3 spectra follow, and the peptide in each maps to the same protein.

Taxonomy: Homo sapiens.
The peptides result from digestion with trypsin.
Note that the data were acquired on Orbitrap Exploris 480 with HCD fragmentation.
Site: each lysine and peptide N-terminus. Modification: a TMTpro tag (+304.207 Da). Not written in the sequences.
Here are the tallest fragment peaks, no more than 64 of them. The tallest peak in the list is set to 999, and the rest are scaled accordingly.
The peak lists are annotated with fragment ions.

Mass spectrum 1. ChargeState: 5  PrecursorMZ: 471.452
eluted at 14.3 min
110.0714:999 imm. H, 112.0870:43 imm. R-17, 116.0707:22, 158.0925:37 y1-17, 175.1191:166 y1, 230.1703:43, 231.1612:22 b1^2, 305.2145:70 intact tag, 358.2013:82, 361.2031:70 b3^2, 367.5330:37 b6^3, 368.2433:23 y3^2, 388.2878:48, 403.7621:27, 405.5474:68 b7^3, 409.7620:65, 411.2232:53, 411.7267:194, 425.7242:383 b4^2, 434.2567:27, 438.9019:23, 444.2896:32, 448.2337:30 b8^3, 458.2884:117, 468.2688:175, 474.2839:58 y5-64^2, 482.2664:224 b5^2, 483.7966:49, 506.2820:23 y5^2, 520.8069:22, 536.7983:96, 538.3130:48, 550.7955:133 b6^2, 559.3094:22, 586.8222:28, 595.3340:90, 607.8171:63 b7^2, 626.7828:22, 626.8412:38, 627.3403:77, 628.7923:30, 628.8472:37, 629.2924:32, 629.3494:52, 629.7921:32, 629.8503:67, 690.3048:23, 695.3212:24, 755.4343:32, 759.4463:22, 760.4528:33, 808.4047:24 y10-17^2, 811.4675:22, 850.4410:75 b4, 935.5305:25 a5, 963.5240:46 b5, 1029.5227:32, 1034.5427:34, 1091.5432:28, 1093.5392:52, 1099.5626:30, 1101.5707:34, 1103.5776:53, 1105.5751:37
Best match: RMEELHNQEM(+15.99)QKR
Chance of being right: 0.99
Lower-ranked matches: -

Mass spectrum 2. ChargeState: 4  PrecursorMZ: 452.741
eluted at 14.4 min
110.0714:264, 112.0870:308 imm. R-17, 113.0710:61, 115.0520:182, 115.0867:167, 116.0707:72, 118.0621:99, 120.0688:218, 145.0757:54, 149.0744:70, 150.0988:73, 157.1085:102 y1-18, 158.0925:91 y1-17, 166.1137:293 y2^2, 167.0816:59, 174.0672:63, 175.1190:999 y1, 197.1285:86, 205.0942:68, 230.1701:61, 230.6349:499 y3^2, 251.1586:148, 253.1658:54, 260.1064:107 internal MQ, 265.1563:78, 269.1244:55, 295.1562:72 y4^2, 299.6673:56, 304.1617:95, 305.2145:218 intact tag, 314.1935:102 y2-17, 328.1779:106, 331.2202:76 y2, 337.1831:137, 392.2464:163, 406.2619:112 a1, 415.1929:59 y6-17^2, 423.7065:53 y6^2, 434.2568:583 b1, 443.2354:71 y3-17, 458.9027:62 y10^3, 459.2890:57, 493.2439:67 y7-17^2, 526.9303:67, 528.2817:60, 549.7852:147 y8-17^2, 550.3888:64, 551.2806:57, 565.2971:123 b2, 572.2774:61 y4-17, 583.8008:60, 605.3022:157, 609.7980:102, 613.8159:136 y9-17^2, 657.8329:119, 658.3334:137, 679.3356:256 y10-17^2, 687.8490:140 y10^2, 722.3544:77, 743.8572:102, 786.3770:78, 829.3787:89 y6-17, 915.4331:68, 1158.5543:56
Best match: EMQLRQEEERR
Chance of being right: 0.99
Lower-ranked matches: -

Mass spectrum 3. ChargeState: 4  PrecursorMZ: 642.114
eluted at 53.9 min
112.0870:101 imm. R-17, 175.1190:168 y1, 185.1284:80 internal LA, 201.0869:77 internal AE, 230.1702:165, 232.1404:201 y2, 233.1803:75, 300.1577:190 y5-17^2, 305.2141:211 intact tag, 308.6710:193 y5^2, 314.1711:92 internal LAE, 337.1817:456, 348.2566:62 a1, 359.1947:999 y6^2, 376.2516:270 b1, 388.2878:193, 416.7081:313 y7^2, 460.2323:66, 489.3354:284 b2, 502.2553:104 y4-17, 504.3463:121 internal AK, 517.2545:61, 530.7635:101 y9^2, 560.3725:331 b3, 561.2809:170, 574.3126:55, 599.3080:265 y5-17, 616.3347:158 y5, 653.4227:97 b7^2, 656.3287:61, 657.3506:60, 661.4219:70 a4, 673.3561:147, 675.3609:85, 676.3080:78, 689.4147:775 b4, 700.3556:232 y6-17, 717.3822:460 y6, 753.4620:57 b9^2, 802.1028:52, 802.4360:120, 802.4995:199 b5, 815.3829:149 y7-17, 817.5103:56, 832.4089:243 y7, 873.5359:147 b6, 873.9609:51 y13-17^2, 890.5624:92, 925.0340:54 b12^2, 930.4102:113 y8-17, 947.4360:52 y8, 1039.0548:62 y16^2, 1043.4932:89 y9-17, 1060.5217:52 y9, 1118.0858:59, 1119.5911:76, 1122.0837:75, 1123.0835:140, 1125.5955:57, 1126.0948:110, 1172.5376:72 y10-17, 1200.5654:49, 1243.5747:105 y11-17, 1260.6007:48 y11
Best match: ALAEIAKAELDDTPMRGR
Chance of being right: 0.99
Lower-ranked matches: -

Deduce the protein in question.
Splicing factor, proline- and glutamine-rich (SFPQ, P23246).

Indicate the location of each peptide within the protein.
ALAEIAKAELDDTPMRGR (343-360), RMEELHNQEMQKR (548-560), EMQLRQEEERR (562-572).

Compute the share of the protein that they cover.
Of the 707 residues in the protein, the peptides cover 42, or 6%.